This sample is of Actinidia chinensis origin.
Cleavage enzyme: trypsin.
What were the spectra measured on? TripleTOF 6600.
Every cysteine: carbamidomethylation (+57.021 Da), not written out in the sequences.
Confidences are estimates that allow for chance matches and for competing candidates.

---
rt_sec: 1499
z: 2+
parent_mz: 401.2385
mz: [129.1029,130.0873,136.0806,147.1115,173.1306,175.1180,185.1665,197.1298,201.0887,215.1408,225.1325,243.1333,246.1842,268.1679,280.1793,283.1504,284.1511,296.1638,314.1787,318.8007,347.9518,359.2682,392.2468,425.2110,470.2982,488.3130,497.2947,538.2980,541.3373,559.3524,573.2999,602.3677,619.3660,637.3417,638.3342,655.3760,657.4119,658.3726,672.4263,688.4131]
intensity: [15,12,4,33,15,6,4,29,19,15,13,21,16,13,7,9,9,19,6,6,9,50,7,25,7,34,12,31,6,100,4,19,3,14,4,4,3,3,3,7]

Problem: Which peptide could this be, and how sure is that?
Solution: ELAELVK
Estimated probability: 95%
Other contenders: n/a

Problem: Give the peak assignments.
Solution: y5 = 559.3524; y3 = 359.2682; y4 = 488.3130; y1 = 147.1115; b5-H2O = 538.2980; b4-H2O = 425.2110; b2 = 243.1333; AE internal = 201.0887; b3-H2O = 296.1638; y2 = 246.1842; y1-H2O = 129.1029; a2 = 215.1408; y1-NH3 = 130.0873; y4-H2O = 470.2982; y5^2+ = 280.1793; y5-H2O = 541.3373; b3 = 314.1787; b6 = 655.3760; y6 = 672.4263

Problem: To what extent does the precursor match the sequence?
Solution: The mass error is -2.4 ppm, as the calculated m/z is 401.2395.

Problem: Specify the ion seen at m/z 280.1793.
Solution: Assignment for m/z 280.1793: y5^2+, i.e. the last 5 residues (AELVK), charge 2+.

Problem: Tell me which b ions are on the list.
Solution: b2, b3 and b6.

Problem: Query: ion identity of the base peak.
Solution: The peak at m/z 559.3524 is the ion y5, which here means the last 5 residues (AELVK), charge 1+.